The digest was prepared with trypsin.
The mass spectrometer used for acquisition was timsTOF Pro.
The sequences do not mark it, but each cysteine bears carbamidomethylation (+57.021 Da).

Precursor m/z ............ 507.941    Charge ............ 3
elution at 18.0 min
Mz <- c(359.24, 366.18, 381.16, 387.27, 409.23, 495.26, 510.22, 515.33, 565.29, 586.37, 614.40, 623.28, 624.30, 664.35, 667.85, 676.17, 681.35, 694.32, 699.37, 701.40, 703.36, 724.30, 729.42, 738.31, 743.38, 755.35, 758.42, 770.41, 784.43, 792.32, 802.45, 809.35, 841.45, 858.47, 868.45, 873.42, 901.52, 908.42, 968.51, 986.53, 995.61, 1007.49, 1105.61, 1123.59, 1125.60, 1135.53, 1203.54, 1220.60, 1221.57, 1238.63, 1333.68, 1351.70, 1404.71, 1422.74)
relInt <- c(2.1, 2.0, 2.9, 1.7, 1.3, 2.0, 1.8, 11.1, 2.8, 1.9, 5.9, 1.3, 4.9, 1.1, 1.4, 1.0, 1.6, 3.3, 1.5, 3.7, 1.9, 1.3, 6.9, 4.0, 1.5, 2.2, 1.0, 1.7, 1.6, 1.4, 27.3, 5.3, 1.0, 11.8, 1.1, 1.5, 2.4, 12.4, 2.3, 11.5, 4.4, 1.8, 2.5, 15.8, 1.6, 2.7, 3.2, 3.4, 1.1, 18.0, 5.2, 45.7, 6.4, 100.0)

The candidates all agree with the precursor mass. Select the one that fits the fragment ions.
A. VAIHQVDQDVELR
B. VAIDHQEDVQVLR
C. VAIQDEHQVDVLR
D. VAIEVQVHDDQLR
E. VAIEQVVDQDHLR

(B)
Totals of matched b and y ions: 3 for A, 14 for B, 6 for C, 3 for D and 3 for E.

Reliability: 0.99
Fragment ions:
mz,ion
366.18,internal IDH
387.27,y3
515.33,y4
614.40,y5
664.35,b6
667.85,y11-NH3^2
703.36,y12-NH3^2
729.42,y6
841.45,y7-NH3
858.47,y7
908.42,b8
968.51,y8-H2O
986.53,y8
1007.49,b9
1123.59,y9
1135.53,b10
1220.60,y10-H2O
1221.57,y10-NH3
1238.63,y10
1333.68,y11-H2O
1351.70,y11
1404.71,y12-H2O
1422.74,y12
Likely also present: NKELVDAMEANYK [z=3] - y4 495.26, y5 624.30, b6 699.37, y6 755.35, b7 770.41